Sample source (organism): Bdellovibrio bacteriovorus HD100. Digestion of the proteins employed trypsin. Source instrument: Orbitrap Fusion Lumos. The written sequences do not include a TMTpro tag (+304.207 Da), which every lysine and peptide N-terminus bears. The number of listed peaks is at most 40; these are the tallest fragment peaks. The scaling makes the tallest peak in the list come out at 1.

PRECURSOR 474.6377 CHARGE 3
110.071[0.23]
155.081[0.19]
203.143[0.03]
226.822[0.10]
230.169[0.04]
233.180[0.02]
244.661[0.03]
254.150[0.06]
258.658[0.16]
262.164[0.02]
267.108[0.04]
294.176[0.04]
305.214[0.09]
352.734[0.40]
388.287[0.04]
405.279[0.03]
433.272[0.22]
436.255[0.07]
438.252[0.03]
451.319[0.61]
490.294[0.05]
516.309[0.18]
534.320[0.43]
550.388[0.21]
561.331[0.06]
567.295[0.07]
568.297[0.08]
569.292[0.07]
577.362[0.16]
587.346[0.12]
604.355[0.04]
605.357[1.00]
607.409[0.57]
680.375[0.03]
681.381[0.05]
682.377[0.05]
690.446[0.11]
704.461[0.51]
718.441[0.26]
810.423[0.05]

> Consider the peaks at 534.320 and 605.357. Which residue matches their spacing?
With a residue mass of 71.037, alanine (A) matches the gap of 71.037.

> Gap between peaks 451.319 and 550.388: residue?
They sit 99.069 apart, and that matches valine (V) (residue mass 99.068).

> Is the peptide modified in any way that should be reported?
No modification to report.

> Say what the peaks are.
[(451.319, "y1 +K"), (550.388, "y2 +V"), (607.409, "y3 +G"), (704.461, "y4 +P"), (352.734, "y4(2+)"), (433.272, "b1 +Q"), (534.320, "b2 +T"), (605.357, "b3 +A"), (718.441, "b4 +I"), (516.309, "b2-18"), (587.346, "b3-18"), (405.279, "a1"), (577.362, "a3"), (690.446, "a4"), (155.081, "internal-PG"), (254.150, "internal-PGV"), (305.214, "cleaved tag")]

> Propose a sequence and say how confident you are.
QTAIPGVK
Certainty: almost certain, 99%
Other contenders: nothing close

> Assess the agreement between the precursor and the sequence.
theoretical_mz=474.6372; error=+1.0 ppm.